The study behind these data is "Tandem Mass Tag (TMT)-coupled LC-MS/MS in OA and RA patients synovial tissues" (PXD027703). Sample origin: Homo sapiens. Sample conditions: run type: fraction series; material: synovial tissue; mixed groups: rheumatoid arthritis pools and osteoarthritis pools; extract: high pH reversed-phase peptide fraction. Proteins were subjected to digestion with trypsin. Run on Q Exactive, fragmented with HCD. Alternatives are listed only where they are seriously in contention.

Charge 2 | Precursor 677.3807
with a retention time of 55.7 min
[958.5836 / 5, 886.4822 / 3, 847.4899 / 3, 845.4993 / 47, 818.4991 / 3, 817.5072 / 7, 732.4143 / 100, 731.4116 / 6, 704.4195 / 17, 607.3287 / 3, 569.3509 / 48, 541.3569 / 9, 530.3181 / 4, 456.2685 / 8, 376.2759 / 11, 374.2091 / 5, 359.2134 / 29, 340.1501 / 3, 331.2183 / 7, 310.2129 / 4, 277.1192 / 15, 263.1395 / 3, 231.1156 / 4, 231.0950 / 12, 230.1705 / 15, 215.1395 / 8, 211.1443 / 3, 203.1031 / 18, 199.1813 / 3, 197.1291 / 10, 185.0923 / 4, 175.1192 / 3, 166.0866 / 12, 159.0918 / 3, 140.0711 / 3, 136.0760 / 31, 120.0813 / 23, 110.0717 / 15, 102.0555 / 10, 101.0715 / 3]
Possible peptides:
#1 [TMT6plex]-EPIYIITEF 0.99
Chemical formula: C63[13C]4H101N10[15N]O18 | Calculated monoisotopic mass: 1352.7431 Da | Backbone bonds with an ion: 7 of 8 | Taxon: Homo sapiens | Neutral mass: 1352.747 Da | Termini: one end was not made by the enzyme
Peak labels:
- imm E, 102.0555
- imm F, 120.0813
- imm Y, 136.0760
- y1, 166.0866
- internal IT-H2O, 197.1291
- internal PI, 211.1443
- internal IT, 215.1395
- whole tag, 230.1705
- y2-H2O, 277.1192
- a1, 331.2183
- b1, 359.2134
- internal PIY, 374.2091
- b2, 456.2685
- a3, 541.3569
- b3, 569.3509
- a4, 704.4195
- b4, 732.4143
- a5, 817.5072
- b5, 845.4993
- b6, 958.5836